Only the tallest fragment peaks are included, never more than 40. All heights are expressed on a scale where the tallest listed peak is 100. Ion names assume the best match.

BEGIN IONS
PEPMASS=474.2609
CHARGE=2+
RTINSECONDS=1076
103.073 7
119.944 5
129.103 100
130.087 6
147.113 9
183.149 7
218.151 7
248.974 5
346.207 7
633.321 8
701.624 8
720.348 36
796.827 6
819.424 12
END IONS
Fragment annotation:
y1-H2O	129.103
y8	720.348
y9	819.424
y1	147.113
y7	633.321
y2	218.151
y4	346.207
y1-NH3	130.087
Candidate: KVSSAEGAAK (0.95)
Mods: none | Calculated monoisotopic mass: 946.5084 Da | Intensity explained: 83% | Bond coverage: 6 of 9 | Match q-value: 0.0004 | From protein: Non-histone chromosomal protein HMG-14 (HMGN1, P05114) | Location: 5-14 | Neutral mass: 946.507 Da

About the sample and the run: Taxon: Homo sapiens. The sample: run type: fraction series; material: kidney cortex biopsy, pooled; fraction: gel slice 21. Protein cleavage by trypsin. The peptides were measured on Q Exactive HF.